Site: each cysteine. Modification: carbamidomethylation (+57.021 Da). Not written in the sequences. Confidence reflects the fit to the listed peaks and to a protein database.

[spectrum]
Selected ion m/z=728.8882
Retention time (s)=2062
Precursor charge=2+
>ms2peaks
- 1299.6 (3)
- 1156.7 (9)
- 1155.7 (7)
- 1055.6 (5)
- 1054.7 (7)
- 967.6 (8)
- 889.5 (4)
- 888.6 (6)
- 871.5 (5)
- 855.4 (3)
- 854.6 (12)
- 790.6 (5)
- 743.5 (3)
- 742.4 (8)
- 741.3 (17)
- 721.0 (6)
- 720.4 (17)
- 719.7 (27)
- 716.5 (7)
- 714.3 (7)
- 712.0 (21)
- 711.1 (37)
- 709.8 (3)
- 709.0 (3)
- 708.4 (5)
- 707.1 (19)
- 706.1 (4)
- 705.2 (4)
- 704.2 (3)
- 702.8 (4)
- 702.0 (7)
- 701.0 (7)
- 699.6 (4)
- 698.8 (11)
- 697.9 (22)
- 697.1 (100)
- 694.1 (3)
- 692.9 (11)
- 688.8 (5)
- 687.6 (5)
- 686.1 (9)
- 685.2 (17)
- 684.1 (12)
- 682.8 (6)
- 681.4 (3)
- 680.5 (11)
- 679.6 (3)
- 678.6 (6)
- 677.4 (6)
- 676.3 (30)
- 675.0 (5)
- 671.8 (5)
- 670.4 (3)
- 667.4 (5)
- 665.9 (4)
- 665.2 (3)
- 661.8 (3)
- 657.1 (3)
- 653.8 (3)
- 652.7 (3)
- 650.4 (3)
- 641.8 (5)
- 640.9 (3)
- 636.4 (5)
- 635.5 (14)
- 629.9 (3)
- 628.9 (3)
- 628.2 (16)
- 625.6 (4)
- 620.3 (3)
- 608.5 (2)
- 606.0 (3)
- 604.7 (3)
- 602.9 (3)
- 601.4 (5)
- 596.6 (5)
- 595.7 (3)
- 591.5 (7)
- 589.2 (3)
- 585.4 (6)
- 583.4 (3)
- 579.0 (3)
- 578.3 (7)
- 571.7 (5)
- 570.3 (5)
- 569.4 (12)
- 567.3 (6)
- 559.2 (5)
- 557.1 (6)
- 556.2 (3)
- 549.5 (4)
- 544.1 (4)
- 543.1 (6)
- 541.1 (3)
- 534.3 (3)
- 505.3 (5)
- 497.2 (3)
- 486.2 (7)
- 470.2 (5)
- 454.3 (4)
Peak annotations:
569.4,y4
741.3,y6 +GD
854.6,y7 +I
967.6,y8 +L
1054.7,y9 +S
1155.7,y10 +T
628.2,y11++ +V
716.5,b7
888.6,b9 +GD
667.4,y5-NH3
585.4,b6-H2O
719.7,p-H2O++
570.3,y4 M+1
742.4,y6 M+1
855.4,y7 M+1
889.5,b9 M+1
1055.6,y9 M+1
Assignment: TTVTSLIGDM(ox)FKK (prob. 99%)
Formula: C64H109N15O21S
Precursor error: -1.7 ppm
Share of listed intensity explained: 20%
Bond coverage: 7 of 12
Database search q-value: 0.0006
Measured neutral mass: 1455.762 Da
Order not fixed by the main ion series: G8-D9, M10-K13

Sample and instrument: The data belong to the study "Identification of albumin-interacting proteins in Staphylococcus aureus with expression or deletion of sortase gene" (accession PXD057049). This sample is of Staphylococcus aureus origin. Sample conditions: genotype: srtA deletion; treatment: albumin bait; extract: albumin pull-down. Protease: trypsin. Spectra were recorded on LTQ Orbitrap Elite using CID fragmentation. MS2 resolution: low (0.5 m/z tolerance).